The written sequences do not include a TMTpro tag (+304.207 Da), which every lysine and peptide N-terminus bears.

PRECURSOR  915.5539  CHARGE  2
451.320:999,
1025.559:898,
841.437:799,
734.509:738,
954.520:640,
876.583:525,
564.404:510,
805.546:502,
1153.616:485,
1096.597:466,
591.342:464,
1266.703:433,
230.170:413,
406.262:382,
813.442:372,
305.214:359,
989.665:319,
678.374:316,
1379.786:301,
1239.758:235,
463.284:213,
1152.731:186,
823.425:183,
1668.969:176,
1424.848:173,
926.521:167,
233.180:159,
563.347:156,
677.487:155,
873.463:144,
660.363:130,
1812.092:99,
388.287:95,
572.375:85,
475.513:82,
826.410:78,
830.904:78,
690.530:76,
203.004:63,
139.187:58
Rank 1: TGQSYLAAGLLK 99%
PTMs: only the fixed ones | Formula: C71[13C]14H142N16[15N]4O23 | Calculated mass: 1829.0908 Da | Cleavages seen: 11 of 11 | Protein match: Peroxisomal trans-2-enoyl-CoA reductase (Pecr, Q99MZ7) | Location: 6-17 | Residues whose order the peaks leave open: none
Fragment matches:
451.320:999 "y1",
1025.559:898 "b7",
841.437:799 "b5",
734.509:738 "y4",
954.520:640 "b6",
876.583:525 "y6",
564.404:510 "y2",
805.546:502 "y5",
1153.616:485 "b9",
1096.597:466 "b8",
591.342:464 "b3",
1266.703:433 "b10",
230.170:413 "?",
406.262:382 "b1",
813.442:372 "a5",
305.214:359 "whole tag",
989.665:319 "y7",
678.374:316 "b4",
1379.786:301 "b11",
1239.758:235 "y9",
463.284:213 "b2",
1152.731:186 "y8",
823.425:183 "b5-H2O",
1668.969:176 "?",
1424.848:173 "y11",
926.521:167 "a6",
233.180:159 "?",
563.347:156 "a3",
677.487:155 "y3",
873.463:144 "?",
660.363:130 "b4-H2O",
1812.092:99 "?",
388.287:95 "?",
572.375:85 "?",
475.513:82 "?",
826.410:78 "?",
830.904:78 "?",
690.530:76 "?",
203.004:63 "?",
139.187:58 "?"

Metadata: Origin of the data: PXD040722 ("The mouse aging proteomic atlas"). The sample comes from Mus musculus. Conditions of this sample: strain: C57BL/6J; genotype: wild type; mixed in run: ages 6, 15, 24 and 30 months. Peptides were produced with trypsin as the protease. Run on Orbitrap Fusion Lumos.